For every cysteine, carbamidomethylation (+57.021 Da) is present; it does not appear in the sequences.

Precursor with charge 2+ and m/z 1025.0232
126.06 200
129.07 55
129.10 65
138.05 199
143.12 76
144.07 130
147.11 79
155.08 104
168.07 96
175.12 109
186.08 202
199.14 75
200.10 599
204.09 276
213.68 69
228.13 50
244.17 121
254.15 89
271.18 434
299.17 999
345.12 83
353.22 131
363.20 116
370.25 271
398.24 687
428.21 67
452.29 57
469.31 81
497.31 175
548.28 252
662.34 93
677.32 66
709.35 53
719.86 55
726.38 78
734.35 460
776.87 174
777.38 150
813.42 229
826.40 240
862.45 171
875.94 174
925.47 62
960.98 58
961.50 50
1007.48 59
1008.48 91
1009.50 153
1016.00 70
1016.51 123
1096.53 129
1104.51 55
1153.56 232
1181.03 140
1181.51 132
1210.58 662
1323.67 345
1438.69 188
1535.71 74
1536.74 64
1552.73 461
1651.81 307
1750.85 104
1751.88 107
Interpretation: GAAVVVNDLGGSFKGEGQSTR
ID confidence: 99%
PTMs: none
Chemical formula: C86H141N27O31
Explained intensity: 71%
Bonds covered: 16 of 20
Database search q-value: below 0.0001
Protein: Peroxisomal multifunctional enzyme type 2 (DPMN_113046, A0A9D4KHP8)
Protein positions: 33-53
Measured neutral mass: 2048.032 Da
Residues whose order the peaks leave open: G1-A2, F13-K14, G17-Q18, S19-T20
Peak annotations:
129.07: b2+
175.12: y1+
199.14: internal VV
200.10: b3+
228.13: internal LGG
271.18: a4+
299.17: b4+
363.20: y3+
370.25: a5+
398.24: b5+
428.21: internal VVND
469.31: a6+
497.31: b6+
548.28: y5+
662.34: y13++
677.32: y6+
709.35: b8-NH3+
719.86: y14++
726.38: b8+
734.35: y7+
776.87: y15++
826.40: y16++
875.94: y17++
925.47: y18++
960.98: y19++
1009.50: y9+
1016.51: p-NH3++
1096.53: y10+
1153.56: y11+
1210.58: y12+
1323.67: y13+
1438.69: y14+
1535.71: y15-NH3+
1552.73: y15+
1651.81: y16+
1750.85: y17+

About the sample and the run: Sample species: Dreissena rostriformis bugensis. Recorded for this sample: material: digestive gland. Digestion of the proteins employed trypsin. Note that the instrument was Q Exactive HF-X.